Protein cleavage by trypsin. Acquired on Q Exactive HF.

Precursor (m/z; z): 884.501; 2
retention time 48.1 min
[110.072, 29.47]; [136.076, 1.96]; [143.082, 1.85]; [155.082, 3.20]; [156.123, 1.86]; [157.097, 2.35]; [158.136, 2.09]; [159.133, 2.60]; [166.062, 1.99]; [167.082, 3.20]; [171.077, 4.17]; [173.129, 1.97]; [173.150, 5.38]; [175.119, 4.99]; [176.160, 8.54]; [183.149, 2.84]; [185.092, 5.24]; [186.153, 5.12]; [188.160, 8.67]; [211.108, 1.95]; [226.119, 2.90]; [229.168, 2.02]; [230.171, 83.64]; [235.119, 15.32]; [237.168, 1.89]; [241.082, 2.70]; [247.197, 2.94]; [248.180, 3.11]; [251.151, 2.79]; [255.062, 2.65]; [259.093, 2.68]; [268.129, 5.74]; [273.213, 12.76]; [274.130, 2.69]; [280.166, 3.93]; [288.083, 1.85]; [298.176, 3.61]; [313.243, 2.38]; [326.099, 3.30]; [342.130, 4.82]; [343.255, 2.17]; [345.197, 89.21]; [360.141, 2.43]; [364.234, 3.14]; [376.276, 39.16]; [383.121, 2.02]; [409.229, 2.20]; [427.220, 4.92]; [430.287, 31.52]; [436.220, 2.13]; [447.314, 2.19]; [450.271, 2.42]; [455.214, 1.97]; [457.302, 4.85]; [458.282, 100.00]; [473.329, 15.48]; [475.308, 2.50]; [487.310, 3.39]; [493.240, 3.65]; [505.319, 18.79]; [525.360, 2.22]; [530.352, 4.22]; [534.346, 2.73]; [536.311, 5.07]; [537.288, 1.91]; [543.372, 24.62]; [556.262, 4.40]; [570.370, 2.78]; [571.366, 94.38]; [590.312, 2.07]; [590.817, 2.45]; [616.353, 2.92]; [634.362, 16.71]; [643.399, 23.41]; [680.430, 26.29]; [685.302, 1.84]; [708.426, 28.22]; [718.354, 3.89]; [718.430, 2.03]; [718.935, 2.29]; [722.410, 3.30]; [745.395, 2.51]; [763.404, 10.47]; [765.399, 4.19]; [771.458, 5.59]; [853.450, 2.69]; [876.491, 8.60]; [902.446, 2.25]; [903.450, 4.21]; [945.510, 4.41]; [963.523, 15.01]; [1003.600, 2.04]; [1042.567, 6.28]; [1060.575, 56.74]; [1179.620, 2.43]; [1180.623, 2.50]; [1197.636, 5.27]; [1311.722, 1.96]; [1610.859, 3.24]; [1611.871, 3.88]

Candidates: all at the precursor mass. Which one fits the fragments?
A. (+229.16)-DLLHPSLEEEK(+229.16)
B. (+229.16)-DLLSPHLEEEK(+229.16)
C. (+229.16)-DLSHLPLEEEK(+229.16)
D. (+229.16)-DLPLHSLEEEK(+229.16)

Chosen: A ((+229.16)-DLLHPSLEEEK(+229.16)).

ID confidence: 99%
Peaks accounted for: b2 at 458.282, b3 at 571.366, b1 at 345.197, cleaved tag at 230.171, y7 at 1060.575, y1 at 376.276, a2 at 430.287, imm. H at 110.072, b4 at 708.426, a4 at 680.430, a3 at 543.372, y2 at 505.319, y3 at 634.362, int. HP at 235.119, y6 at 963.523, y4 at 763.404, y5 at 876.491, y7-H2O at 1042.567, y8 at 1197.636, int. PS at 185.092, int. PSLE at 427.220, y6-H2O at 945.510, int. PSLEE at 556.262, int. PSL-H2O at 280.166, int. PSL at 298.176, y2-H2O at 487.310, int. PS-H2O at 167.082, int. LLH at 364.234, y3-H2O at 616.353, int. LH at 251.151, int. EE-H2O at 241.082, int. EE at 259.093, y4-H2O at 745.395, y8-H2O iso1 at 1180.623, y8-H2O^2+ iso1 at 590.817, y8-H2O at 1179.620, int. PS-CO at 157.097, y8-H2O^2+ at 590.312, int. PSLEEE at 685.302